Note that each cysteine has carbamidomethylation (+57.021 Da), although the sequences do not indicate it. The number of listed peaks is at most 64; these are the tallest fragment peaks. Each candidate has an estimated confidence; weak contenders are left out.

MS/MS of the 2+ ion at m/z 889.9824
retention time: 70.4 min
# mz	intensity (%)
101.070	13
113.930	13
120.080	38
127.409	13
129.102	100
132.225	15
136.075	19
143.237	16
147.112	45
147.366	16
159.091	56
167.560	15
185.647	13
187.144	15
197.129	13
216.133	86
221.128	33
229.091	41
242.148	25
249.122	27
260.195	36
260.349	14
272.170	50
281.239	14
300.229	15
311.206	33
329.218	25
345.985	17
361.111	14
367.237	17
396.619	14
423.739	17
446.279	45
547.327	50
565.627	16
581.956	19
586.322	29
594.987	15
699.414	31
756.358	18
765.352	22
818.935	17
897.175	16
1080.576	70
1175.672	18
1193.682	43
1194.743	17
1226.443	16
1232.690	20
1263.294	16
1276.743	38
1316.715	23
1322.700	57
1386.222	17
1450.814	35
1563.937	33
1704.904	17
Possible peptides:
* SKLQEIYQELTWLK | 99%
Modifications: none
Molecular formula: C83H131N19O24
Calculated mass: 1777.9614 Da
Explained intensity: 44%
Protein match: CD209 antigen (CD209, Q9NNX6)
Species: Homo sapiens
Neutral mass: 1777.950 Da
Fragment assignments:
- Q immonium, 101.070
- y1-H2O, 129.102
- Y immonium, 136.075
- y1, 147.112
- W immonium, 159.091
- b2, 216.133
- y2, 260.195
- b3-H2O, 311.206
- b3, 329.218
- y3, 446.279
- y4, 547.327
- b5, 586.322
- b6, 699.414
- y8, 1080.576
- y10, 1322.700

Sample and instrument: The material is from Homo sapiens. Proteolysis: trypsin. These are HCD spectra.